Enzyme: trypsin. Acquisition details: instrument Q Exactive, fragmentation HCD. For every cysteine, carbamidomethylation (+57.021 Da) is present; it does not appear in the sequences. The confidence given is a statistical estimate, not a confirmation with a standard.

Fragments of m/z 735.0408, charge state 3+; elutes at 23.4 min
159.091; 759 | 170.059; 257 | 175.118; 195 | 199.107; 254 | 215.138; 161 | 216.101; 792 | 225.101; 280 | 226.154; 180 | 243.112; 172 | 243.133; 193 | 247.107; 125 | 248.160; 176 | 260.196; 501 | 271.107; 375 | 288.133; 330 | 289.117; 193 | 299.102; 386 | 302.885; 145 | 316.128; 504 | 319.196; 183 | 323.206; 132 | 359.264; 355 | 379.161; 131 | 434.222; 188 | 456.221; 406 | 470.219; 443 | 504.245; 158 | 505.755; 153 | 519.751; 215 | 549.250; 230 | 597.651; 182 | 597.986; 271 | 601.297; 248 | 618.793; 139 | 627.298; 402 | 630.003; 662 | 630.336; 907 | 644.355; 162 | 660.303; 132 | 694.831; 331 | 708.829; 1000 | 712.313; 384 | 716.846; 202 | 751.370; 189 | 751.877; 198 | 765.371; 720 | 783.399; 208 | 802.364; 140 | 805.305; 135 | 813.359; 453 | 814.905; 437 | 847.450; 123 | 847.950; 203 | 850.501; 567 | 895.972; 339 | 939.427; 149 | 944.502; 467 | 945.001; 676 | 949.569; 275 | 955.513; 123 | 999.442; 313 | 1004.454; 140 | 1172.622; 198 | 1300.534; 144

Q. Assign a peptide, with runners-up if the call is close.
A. WEPPKYDGGSHVTNYIVLK
Probability: 0.99
Close rivals: n/a

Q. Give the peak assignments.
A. immonium W (159.091) | y2+ (260.196) | a2+ (288.133) | b2+ (316.128) | internal PPK (323.206) | y3+ (359.264) | internal TNY (379.161) | internal PKYD (504.245) | y16+++ (597.651) | y16+++ isotope (597.986) | internal PPKYD (601.297) | y17+++ (630.003) | y17+++ isotope (630.336) | y12++ (644.355) | y14++ (783.399) | y15++ (847.450) | y15++ isotope (847.950) | y7+ (850.501) | y16++ (895.972) | y17++ (944.502) | y17++ isotope (945.001) | y8+ (949.569)